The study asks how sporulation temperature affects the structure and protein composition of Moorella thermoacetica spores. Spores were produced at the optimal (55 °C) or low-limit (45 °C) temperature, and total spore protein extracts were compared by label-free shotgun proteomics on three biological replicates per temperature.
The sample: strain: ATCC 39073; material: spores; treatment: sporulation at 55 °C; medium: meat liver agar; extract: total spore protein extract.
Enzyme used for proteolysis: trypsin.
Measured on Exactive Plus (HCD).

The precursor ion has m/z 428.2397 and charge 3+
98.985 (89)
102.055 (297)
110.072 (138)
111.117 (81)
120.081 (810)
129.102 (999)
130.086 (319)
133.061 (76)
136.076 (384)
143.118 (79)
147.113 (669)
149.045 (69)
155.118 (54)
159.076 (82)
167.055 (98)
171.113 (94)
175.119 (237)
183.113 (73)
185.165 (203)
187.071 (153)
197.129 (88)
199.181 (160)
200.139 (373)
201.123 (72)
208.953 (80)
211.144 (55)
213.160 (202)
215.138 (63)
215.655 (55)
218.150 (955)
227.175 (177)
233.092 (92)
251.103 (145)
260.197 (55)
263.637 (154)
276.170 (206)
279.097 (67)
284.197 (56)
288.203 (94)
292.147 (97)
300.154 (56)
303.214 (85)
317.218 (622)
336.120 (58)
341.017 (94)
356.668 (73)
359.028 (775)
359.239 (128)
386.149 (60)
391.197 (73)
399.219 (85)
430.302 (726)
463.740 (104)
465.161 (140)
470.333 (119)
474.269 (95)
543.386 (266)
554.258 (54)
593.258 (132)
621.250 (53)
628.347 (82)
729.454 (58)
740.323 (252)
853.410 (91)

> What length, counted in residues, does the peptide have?
The peptide has 11 residues.

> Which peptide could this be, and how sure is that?
* FKN[+0.9840]YGEILVAK - 0.99

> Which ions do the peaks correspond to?
102.055	imm(E)
120.081	imm(F)
129.102	y1-18
130.086	y1-17
136.076	imm(Y)
143.118	internal VA-28
147.113	y1
159.076	internal GE-28
171.113	internal VA
185.165	internal LV-28
187.071	internal GE
199.181	internal IL-28
200.139	y2-18
201.123	y2-17
213.160	internal LV
215.655	y4(2+)
218.150	y2
227.175	internal IL
251.103	internal N[+0.9840]Y-28
276.170	b2
279.097	internal N[+0.9840]Y
284.197	internal LVA
300.154	internal GEI
317.218	y3
336.120	internal N[+0.9840]YG
391.197	b3
430.302	y4
465.161	internal N[+0.9840]YGE
543.386	y5
554.258	b4
729.454	y7
740.323	b6
853.410	b7

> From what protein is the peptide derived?
Carbon monoxide dehydrogenase/acetyl-CoA synthase subunit alpha (P27988), residues 441 to 451; the same sequence is also encoded elsewhere (other genes: 1).